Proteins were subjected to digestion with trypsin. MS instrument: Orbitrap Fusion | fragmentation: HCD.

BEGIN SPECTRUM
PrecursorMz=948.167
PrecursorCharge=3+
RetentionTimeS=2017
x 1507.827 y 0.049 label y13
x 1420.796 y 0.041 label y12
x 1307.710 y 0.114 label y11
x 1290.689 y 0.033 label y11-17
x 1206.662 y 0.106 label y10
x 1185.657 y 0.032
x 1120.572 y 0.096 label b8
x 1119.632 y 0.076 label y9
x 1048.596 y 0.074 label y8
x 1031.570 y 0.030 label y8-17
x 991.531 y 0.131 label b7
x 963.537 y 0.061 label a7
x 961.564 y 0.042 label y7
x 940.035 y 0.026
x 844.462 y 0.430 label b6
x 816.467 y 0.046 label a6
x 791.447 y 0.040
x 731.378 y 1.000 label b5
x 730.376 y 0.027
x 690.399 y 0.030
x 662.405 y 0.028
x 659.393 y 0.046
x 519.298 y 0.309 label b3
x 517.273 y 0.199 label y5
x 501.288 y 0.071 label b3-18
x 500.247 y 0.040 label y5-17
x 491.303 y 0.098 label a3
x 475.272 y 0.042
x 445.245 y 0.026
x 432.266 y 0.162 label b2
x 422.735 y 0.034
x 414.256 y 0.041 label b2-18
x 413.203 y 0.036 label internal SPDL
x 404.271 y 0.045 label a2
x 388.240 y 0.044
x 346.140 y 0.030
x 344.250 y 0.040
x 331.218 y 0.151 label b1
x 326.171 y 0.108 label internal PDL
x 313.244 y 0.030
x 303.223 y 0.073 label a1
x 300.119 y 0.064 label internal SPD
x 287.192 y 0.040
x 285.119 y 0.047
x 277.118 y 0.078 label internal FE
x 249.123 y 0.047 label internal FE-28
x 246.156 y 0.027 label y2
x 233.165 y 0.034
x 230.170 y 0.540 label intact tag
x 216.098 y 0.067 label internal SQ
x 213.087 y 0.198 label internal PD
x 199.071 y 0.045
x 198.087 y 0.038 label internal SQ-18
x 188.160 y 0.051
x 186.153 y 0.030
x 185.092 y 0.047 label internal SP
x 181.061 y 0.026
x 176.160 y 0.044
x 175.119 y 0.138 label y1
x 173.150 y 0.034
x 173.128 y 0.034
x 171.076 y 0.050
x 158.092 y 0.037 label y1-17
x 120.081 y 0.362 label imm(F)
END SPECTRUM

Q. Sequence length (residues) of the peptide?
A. A total of 23 residues.

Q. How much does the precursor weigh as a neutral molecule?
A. 2841.479 Da = 3 × (m/z − 1.00728).

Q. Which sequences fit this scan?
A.
1) [+229.1629]-TTSPDLFESQSLTSASSK[+229.1629]PSSAR: 0.99